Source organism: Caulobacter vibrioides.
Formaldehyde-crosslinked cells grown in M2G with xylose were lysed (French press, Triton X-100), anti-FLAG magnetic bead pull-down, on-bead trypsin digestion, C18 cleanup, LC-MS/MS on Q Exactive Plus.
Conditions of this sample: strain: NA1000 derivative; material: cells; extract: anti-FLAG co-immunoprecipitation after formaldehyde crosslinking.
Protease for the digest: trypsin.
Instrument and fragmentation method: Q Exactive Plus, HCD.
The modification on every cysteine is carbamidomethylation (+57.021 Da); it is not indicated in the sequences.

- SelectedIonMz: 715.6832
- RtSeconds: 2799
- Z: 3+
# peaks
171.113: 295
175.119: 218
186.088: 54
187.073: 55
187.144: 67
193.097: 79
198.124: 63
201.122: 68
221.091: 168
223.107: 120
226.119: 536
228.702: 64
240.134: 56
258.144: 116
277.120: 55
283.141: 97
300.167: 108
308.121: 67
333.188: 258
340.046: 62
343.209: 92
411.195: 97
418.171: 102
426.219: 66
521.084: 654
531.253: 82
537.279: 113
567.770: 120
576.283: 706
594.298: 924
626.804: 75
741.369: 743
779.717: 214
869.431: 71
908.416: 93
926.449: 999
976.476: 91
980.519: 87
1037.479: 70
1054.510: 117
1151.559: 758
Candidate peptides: {"GLSYGAGSSLTPQGQFGGFSAR": "99%"}
Elemental formula: C94H141N27O31
Calculated mass: 2144.0287 Da
Cleavages seen: 12 of 21
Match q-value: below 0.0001
Source protein: Peptidase, M16 family (CCNA_03699, A0A0H3CC94)
Protein positions: 790-811
Protein's organism: Caulobacter vibrioides
Residues the ladder does not order: G1-L2, Y4-L10, G18-F19, S20-A21
Ions assigned: 171.11 is b2 | 175.12 is y1 | 186.09 is internal QG | 193.10 is internal YG-CO | 198.12 is internal PQ-CO | 201.12 is internal LS | 221.09 is internal YG | 226.12 is internal PQ | 240.13 is b3-H2O | 258.14 is b3 | 283.14 is internal PQG | 333.19 is y3 | 411.20 is internal PQGQ | 531.25 is b6-H2O | 537.28 is y5 | 567.77 is y11-NH3²⁺ | 576.28 is y11²⁺ | 594.30 is y6 | 626.80 is y12²⁺ | 741.37 is y7 | 869.43 is y8 | 926.45 is y9 | 976.48 is b11-H2O | 1037.48 is y10-NH3 | 1054.51 is y10 | 1151.56 is y11